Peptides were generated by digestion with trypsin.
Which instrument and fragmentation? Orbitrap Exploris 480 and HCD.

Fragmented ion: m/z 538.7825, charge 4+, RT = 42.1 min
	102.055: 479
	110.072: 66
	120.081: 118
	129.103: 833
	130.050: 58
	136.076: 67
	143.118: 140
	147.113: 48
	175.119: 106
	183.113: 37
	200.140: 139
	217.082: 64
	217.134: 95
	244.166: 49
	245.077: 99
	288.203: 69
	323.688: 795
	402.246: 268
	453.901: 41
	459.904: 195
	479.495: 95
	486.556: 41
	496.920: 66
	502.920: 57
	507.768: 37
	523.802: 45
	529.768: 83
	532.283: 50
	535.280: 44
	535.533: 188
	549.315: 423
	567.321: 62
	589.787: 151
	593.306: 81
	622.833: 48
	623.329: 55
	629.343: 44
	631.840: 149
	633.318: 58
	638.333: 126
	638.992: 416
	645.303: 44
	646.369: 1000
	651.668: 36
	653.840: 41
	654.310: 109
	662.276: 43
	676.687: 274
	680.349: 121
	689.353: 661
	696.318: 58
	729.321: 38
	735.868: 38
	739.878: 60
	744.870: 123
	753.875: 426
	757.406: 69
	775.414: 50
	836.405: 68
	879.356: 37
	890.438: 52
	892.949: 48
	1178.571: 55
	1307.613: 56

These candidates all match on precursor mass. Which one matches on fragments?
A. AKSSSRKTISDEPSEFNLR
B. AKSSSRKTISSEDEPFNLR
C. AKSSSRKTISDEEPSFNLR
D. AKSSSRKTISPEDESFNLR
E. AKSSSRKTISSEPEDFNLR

Answer: B

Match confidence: 98%
Ion assignments: 175.119 -> y1+; 288.203 -> y2+; 402.246 -> y3+; 549.315 -> y4+; 646.369 -> y5+; 323.688 -> y5++; 775.414 -> y6+; 890.438 -> y7+; 651.668 -> y17+++; 200.140 -> b2+; 523.802 -> b10++; 567.321 -> b11++; 631.840 -> b12++; 689.353 -> b13++; 459.904 -> b13+++; 753.875 -> b14++; 502.920 -> b14+++; 532.283 -> y4-NH3+; 629.343 -> y5-NH3+; 757.406 -> y6-H2O+; 645.303 -> y11-NH3++; 183.113 -> b2-NH3+; 622.833 -> b12-H2O++; 623.329 -> b12-NH3++; 680.349 -> b13-H2O++; 744.870 -> b14-H2O++; 217.082 -> internal SE; 245.077 -> internal ED; 102.055 -> Imm-E; 120.081 -> Imm-F